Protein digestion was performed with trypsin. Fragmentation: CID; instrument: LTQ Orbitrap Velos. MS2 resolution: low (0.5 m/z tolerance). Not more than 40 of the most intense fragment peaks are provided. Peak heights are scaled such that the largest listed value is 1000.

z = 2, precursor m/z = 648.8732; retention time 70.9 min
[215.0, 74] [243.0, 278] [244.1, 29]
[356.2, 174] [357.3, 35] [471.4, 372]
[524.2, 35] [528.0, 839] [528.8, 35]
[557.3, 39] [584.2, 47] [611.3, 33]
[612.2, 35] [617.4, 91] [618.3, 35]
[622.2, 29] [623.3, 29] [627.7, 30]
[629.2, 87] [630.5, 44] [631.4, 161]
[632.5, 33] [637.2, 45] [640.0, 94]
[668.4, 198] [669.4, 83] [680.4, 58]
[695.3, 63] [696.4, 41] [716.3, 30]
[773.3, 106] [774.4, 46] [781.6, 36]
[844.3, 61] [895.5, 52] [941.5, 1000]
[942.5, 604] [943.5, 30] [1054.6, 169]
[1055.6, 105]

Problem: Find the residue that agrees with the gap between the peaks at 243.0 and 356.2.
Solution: The peaks are 113.2 apart, matching leucine or isoleucine (L/I) with residue mass 113.1.

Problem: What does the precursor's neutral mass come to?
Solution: 1295.732 Da, where the mass equals 2 times (m/z − 1.00728).

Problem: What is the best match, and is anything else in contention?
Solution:
1. LEIPQVDELLK (confident, 99%)

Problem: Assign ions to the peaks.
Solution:
ion	m/z
a2	215.0
b2	243.0
b3	356.2
b3 13C	357.3
y8²⁺	471.4
y9²⁺	528.0
y5	617.4
y5 13C	618.3
precursor-H2O²⁺	640.0
b6	680.4
y6	716.3
y7	844.3
y8	941.5
y8 13C	942.5
y9	1054.6
y9 13C	1055.6

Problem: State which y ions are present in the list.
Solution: y5, y6, y7, y8 and y9.